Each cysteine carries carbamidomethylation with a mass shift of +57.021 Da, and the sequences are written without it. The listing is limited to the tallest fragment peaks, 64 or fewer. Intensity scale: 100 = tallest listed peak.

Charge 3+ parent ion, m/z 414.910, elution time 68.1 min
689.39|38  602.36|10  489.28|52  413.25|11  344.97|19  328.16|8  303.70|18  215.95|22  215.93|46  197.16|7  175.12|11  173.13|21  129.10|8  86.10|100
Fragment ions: 86.10 imm. L/I; 175.12 y(1); 489.28 y(4); 602.36 y(5); 689.39 y(6)
Peptide candidates:
* IGGGVGISLSNLR, probable
Modifications: none | Calculated mass: 1241.7092 Da | Intensity explained: 57% | Protein: Ribonucleoside-diphosphate reductase (nrdE, A0AAX1K5T3) | Species: Streptococcus mutans

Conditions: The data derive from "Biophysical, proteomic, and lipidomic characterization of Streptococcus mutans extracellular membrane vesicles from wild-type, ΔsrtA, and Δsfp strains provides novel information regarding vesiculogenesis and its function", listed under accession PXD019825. The sample is from Streptococcus mutans serotype C. Experimental condition: material: cytoplasmic membrane; medium: Terleckyj defined medium; genotype: sfp deletion. The proteins underwent trypsin digestion. Instrument used: Q Exactive HF.